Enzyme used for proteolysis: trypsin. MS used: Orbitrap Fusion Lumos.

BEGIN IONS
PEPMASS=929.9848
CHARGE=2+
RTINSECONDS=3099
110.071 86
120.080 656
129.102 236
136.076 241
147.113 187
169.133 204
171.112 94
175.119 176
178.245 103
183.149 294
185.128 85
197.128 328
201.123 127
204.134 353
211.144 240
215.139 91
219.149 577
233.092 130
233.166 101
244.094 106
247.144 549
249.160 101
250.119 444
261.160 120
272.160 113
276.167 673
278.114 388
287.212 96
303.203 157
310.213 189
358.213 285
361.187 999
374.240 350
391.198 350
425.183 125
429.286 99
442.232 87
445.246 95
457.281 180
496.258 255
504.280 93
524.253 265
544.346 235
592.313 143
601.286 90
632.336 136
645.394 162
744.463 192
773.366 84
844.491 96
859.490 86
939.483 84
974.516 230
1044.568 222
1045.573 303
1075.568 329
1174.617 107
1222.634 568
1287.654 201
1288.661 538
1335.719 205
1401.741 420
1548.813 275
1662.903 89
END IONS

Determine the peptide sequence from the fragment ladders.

The neutral mass is 1857.955 Da for the 2+ precursor at m/z 929.9848.

From the C-terminus, the y series, with water plus one proton (19.018) as its origin:
y1 147.113: +128.095 = K
y2 204.134: +57.021 = G
y3 303.203: +99.069 = V
y4 374.240: +71.037 = A
y6 544.346: +170.106 = perhaps A + V, or G + L/I (order unknown)
y7 645.394: +101.048 = T
y8 744.463: +99.069 = V
y9 859.490: +115.027 = D
y10 974.516: +115.026 = a mass that would fit D
y11 1075.568: +101.052 = T
y12 1222.634: +147.066 = F
y13 1335.719: +113.085 = L/I
What is left from the last y ion to MH+: 523.24 = residues left unassigned

Series: b; read from: N-terminus; start: a proton (1.007):
b2 247.144: +246.137 = perhaps F + V (order unknown)
b3 361.187: +114.043 = N
b4 524.253: +163.066 = Y

Sequence with mass gaps: [246.137 Da]NYLFT[115.026 Da]DVT[170.106 Da]AVGK. L stands for leucine or isoleucine, which have the same mass.

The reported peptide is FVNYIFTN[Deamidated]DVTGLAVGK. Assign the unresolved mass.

246.137 Da is FV, whose residues add up to 246.137.
115.026 Da is N[Deamidated], whose residues add up to 115.027.
170.106 Da is GL, whose residues add up to 170.106.
Peptide mass: 1857.951 Da (calculated).

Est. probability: 99%
Peaks accounted for: y1 = 147.11, y2 = 204.13, y3 = 303.20, y4 = 374.24, y6 = 544.35, y7 = 645.39, y8 = 744.46, y9 = 859.49, y10 = 974.52, y11 = 1075.57, y12 = 1222.63, y13 = 1335.72, b2 = 247.14, b3 = 361.19, b4 = 524.25, y1-H2O = 129.10, a2 = 219.15, a4 = 496.26, internal GL = 171.11, internal LA = 185.13, internal VT = 201.12, internal IF-CO = 233.17, internal NY-CO = 250.12, internal IF = 261.16, internal TGL = 272.16, internal NY = 278.11, internal NYI = 391.20, immonium F = 120.08, immonium Y = 136.08